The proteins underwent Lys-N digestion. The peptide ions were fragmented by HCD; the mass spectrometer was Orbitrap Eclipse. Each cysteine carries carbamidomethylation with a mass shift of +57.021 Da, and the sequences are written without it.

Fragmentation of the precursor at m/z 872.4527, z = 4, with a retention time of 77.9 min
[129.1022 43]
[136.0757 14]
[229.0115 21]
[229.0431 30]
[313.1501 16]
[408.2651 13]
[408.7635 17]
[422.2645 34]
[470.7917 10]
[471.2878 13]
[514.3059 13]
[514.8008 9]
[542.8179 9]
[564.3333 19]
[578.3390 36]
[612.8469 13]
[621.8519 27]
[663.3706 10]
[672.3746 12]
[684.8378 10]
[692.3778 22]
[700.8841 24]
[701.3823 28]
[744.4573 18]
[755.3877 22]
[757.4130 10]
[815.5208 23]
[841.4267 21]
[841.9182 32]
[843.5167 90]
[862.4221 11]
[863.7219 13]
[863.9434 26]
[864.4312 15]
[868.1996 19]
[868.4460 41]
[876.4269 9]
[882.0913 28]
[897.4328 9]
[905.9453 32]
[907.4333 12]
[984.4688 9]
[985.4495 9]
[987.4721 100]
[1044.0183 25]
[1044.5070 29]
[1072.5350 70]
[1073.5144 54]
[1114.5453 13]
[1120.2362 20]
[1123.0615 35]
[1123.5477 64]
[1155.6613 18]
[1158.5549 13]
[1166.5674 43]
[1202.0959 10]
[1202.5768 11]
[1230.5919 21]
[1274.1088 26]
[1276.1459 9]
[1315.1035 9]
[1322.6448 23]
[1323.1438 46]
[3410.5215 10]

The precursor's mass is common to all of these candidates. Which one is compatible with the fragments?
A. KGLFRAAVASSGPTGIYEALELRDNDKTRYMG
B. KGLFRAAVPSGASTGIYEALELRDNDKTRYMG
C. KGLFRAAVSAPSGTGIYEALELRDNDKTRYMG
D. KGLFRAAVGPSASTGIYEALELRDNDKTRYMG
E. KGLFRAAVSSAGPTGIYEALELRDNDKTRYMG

The peptide is KGLFRAAVPSGASTGIYEALELRDNDKTRYMG (B). Matching b and y ions: 19 for A, 28 for B, 19 for C, 24 for D and 19 for E.

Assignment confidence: secure
Ions assigned: 136.0757: imm. Y | 313.1501: internal PSGA | 422.2645: b8^2 | 470.7917: b9^2 | 514.3059: b10^2 | 542.8179: b11^2 | 578.3390: b12^2 | 612.8469: b13-H2O^2 | 621.8519: b13^2 | 663.3706: b14-H2O^2 | 672.3746: b14^2 | 684.8378: y11^2 | 692.3778: b15-NH3^2 | 700.8841: b15^2 | 701.3823: b15^2 13C | 744.4573: b7 | 755.3877: y6 | 757.4130: b16^2 | 815.5208: a8 | 841.4267: y14^2 | 843.5167: b8 | 868.1996: parent-NH3^4 | 868.4460: parent-NH3^4 13C | 882.0913: y24^3 | 897.4328: y15-NH3^2 | 905.9453: y15^2 | 984.4688: y8 | 987.4721: y16^2 | 1044.0183: y17^2 | 1072.5350: y18^2 | 1114.5453: y19-NH3^2 | 1120.2362: y31^3 | 1123.0615: y19^2 | 1155.6613: b12 | 1166.5674: y20^2 | 1202.0959: y21^2 | 1230.5919: y22^2 | 1274.1088: y23^2 | 1322.6448: y24^2 | 1323.1438: y24^2 13C